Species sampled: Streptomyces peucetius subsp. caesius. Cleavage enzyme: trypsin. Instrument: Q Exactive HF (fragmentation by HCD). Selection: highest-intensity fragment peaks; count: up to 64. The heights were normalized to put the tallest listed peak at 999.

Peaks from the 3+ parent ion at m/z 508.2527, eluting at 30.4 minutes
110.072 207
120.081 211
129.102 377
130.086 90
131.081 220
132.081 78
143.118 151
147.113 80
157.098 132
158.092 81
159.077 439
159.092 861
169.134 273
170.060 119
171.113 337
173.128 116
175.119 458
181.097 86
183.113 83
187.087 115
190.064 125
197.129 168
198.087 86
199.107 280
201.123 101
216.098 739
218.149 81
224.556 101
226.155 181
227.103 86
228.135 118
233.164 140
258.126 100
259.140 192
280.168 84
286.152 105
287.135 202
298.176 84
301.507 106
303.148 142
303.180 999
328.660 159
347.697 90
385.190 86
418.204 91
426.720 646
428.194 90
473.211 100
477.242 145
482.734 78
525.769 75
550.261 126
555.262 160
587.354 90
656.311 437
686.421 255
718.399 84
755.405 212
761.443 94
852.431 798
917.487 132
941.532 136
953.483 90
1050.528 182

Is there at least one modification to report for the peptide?
No modification to report.

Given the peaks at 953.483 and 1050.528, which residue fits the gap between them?
Spacing 97.045 -> proline (P), residue mass 97.053.

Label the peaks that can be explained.
175.119 is y1 +R; 303.180 is y2 +Q; 418.204 is y3 +D; 555.262 is y4 +H; 656.311 is y5 +T; 328.660 is y5^2; 852.431 is y7 +PV; 426.720 is y7^2; 953.483 is y8 +T; 477.242 is y8^2; 1050.528 is y9 +P; 525.769 is y9^2; 159.077 is b2 +TG; 216.098 is b3 +G; 287.135 is b4 +A; 473.211 is b5 +W; 158.092 is y1-NH3; 286.152 is y2-NH3; 198.087 is b3-H2O; 131.081 is a2; 259.140 is a4; 169.134 is int PV-CO; 171.113 is int PT-CO; 173.128 is int VT-CO; 181.097 is int PT-H2O; 183.113 is int VT-H2O; 197.129 is int PV; 199.107 is int PT; 201.123 is int VT; 258.126 is int AW; 280.168 is int TPV-H2O; 298.176 is int TPV; 385.190 is int WPT; 550.261 is int PVTHD; 110.072 is imm H; 159.092 is imm W

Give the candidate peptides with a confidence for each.
#1 TGGAWPTPVTHDQR | near certain

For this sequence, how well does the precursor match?
Since the calculated m/z is 508.2514, the error works out to +2.5 ppm.

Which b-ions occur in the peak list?
b2, b3, b4 and b5.

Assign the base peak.
At m/z 303.180: y2, corresponding to the last 2 residues (QR), charge 1+.

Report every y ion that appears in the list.
y1, y2, y3, y4, y5, y7, y8 and y9.